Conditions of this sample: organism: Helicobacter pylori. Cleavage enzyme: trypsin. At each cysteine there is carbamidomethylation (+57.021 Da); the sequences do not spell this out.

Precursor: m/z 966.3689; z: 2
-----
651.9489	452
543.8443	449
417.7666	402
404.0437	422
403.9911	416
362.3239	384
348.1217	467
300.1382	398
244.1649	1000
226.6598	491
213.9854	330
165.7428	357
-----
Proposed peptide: MSESQSM(+15.99)QEEM(+15.99)QDDPK, probability 55%
Identified fragments:
  244.1649 y2
  348.1217 b3